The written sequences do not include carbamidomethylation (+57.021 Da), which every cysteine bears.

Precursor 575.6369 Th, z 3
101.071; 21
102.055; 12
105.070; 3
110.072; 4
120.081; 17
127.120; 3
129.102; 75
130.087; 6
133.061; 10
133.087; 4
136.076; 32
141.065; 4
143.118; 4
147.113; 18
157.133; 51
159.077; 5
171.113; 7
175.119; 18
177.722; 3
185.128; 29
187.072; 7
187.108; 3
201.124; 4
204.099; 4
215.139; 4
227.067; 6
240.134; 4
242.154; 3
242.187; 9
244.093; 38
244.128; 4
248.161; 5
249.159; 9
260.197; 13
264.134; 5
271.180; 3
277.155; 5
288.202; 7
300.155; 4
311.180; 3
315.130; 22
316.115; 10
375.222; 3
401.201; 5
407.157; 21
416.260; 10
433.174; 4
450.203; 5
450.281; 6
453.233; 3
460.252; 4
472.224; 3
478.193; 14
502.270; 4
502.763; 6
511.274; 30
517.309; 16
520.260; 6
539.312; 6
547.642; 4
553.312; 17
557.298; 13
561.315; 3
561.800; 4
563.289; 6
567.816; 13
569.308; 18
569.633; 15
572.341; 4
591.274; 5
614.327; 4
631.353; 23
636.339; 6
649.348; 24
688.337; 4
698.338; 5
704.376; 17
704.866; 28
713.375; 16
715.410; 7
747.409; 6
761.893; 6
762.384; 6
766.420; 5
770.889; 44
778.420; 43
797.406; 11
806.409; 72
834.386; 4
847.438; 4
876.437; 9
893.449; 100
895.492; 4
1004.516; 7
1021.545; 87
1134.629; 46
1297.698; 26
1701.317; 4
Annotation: y1 (175.119) | y2 (288.202) | y3 (416.260) | y4 (517.309) | y5 (631.353) | y6 (778.420) | y7 (893.449) | y8 (1021.545) | y8++ (511.274) | y9 (1134.629) | y9++ (567.816) | y10 (1297.698) | y10++ (649.348) | y11++ (713.375) | y12++ (770.889) | y13++ (806.409) | b2 (185.128) | b3 (300.155) | b5 (591.274) | y2-NH3 (271.180) | y5-NH3 (614.327) | y8-NH3 (1004.516) | y8-H2O++ (502.270) | y8-NH3++ (502.763) | y11-H2O++ (704.376) | y11-NH3++ (704.866) | y12-H2O++ (761.893) | y12-NH3++ (762.384) | y13-H2O++ (797.406) | a2 (157.133) | precursor-H2O+++ (569.633) | internal-AD-CO (159.077) | internal-AD (187.072) | internal-LK (242.187) | internal-DQ (244.093) | internal-KD (244.128) | internal-YL-CO (249.159) | internal-YL (277.155) | internal-ADQ (315.130) | internal-DQY (407.157) | internal-ADQY (478.193) | imm Q (101.071) | imm F (120.081) | imm Y (136.076)
Best hit: IADQYLKDFNTQLR, 99%
Formula: C77H121N21O24 | Precursor mass error: -0.3 ppm | Bonds covered: 13 of 13 | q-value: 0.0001 | From protein: Protein CBP3, mitochondrial (CBP3, P21560) | Organism: Saccharomyces cerevisiae | Precursor neutral mass: 1723.889 Da

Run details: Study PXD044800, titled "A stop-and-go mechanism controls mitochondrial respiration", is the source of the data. Organism(s): Saccharomyces cerevisiae. Recorded for this sample: material: mitochondria. Digested with trypsin. Measured on Orbitrap Exploris 480.